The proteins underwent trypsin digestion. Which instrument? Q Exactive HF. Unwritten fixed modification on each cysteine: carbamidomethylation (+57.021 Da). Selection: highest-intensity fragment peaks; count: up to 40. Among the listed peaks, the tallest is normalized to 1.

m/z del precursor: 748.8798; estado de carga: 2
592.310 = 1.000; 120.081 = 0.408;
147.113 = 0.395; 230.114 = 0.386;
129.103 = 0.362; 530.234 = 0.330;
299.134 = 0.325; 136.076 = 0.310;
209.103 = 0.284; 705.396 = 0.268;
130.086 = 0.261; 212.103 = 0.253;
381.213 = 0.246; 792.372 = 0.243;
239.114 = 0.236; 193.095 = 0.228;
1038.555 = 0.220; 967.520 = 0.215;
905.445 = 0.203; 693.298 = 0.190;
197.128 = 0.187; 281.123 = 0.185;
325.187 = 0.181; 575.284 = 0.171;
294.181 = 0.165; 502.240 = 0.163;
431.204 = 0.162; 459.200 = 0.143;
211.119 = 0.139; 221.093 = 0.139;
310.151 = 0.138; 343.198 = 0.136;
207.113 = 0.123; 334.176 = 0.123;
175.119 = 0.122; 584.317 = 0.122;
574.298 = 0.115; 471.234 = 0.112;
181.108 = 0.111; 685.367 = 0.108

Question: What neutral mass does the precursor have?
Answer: Mass (neutral) 1495.745 Da, computed as (m/z − 1.00728) × 2.

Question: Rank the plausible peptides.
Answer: GYTHAYVLPNSFK
Certainty: confident, 99%

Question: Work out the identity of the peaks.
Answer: {"120.081": "Imm-F", "129.103": "y1-H2O", "130.086": "y1-NH3", "136.076": "Imm-Y", "147.113": "y1", "181.108": "HA-CO internal", "193.095": "a2", "209.103": "HA internal", "211.119": "TH-CO internal", "212.103": "PN internal", "221.093": "b2", "239.114": "TH internal", "281.123": "PNS-H2O internal", "294.181": "y2", "299.134": "PNS internal", "310.151": "THA internal", "325.187": "LPN internal", "334.176": "AYV internal", "381.213": "y3", "431.204": "a4", "459.200": "b4", "471.234": "HAYV internal", "502.240": "a5", "530.234": "b5", "574.298": "y5-H2O", "575.284": "y5-NH3", "592.310": "y5", "693.298": "b6", "705.396": "y6", "792.372": "b7", "905.445": "b8", "967.520": "y8", "1038.555": "y9"}